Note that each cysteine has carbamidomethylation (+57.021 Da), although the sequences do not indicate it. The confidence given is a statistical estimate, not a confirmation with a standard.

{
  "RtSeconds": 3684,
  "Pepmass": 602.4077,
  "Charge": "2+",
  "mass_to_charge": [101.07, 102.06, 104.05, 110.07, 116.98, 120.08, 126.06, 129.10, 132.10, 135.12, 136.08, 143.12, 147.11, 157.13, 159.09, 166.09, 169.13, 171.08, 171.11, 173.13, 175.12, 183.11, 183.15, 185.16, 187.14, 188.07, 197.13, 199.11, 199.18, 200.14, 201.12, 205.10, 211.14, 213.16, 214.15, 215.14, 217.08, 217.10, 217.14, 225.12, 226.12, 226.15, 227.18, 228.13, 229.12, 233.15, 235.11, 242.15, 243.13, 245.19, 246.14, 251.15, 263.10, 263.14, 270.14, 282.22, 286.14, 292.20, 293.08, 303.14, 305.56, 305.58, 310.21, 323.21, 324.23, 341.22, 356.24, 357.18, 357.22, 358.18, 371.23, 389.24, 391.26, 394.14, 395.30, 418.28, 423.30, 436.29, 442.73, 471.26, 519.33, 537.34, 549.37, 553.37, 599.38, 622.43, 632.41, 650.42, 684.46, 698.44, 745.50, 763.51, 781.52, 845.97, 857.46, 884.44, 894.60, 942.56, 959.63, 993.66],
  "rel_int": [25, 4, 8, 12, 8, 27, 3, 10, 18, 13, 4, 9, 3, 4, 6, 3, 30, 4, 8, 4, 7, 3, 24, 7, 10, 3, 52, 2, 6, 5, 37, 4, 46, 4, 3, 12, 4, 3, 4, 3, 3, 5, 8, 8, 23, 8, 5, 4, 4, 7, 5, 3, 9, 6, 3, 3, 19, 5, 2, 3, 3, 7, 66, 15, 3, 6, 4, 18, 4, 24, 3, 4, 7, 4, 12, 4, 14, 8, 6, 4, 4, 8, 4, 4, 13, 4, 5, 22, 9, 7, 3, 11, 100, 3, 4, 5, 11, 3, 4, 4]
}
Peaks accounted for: 132.10: y1 +L | 245.19: y2 +L | 684.46: y6 | 781.52: y7 +P | 391.26: y7^2 | 894.60: y8 +L | 993.66: y9 +V | 211.14: b2 +LP | 310.21: b3 +V | 423.30: b4 +L | 745.50: b7 +PPK | 959.63: b9 +LT | 227.18: y2-H2O | 763.51: y7-H2O | 292.20: b3-H2O | 183.15: a2 | 282.22: a3 | 395.30: a4 | 323.21: internal PPK | 436.29: internal LPPK | 537.34: internal PPKLT | 553.37: internal PKLTL | 632.41: internal PVLPPK | 650.42: internal PPKLTL
Top hit: LPVLPPKLTLL
Chance of being right: 0.99
Other candidates: none close
Calculated mass: 1202.8002 Da; Explained intensity: 41%; Cleavages seen: 7 of 10; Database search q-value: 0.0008; From protein: Mimecan (Ogn, Q62000); Organism: Mus musculus; Cleavage: one end was not made by the enzyme

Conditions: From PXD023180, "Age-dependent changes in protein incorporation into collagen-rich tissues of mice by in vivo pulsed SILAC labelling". This one is from Mus musculus. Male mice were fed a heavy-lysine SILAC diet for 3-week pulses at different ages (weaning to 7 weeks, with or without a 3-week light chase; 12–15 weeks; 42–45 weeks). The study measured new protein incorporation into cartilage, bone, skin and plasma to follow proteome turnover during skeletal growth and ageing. The sample: treatment: pulsed SILAC heavy lysine diet. The enzyme used for digestion was trypsin. Spectra were acquired by HCD fragmentation.